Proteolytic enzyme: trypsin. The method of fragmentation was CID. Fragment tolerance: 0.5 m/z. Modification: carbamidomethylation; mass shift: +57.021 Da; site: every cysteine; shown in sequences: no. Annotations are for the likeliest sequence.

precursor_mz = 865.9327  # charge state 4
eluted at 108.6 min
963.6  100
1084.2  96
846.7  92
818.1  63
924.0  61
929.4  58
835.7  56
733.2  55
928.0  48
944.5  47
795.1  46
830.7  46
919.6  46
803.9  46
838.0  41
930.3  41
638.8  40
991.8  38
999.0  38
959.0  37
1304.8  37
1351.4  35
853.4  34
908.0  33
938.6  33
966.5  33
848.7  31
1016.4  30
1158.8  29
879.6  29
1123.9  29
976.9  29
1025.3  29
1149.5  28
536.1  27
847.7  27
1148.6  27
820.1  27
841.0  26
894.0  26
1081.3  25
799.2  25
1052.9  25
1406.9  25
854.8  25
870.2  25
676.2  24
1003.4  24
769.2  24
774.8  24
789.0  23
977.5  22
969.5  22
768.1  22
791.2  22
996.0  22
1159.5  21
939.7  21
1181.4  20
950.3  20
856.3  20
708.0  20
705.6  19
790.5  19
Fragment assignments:
y4	536.1
y7 +FGI	853.4
y11++	708.0
y15++	928.0
y16++ +A	963.6
y17++ +A	999.0
y19++ +GL	1084.2
y25+++	929.4
b7	791.2
b11	1181.4
b16++	803.9
b22++	1158.8
b24++ +YE	1304.8
b26++ +FG	1406.9
y13++ or y22+++	818.1
Peptide: LAACFLDSMATLGLAAYGYGIRYEFGIFNQK
Posterior probability: 0.99
Mods: only the fixed ones; Chemical formula: C160H238N38O44S2; Calculated mass: 3459.6996 Da; Error: +0.6 ppm; Share of listed intensity explained: 30%; Bond coverage: 12 of 30; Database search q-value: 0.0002; Order taken from the database: L1-L6, S8-T11, G13-L14, Y17-G20, I21-R22, Y23-E24, F25-G26, F28-K31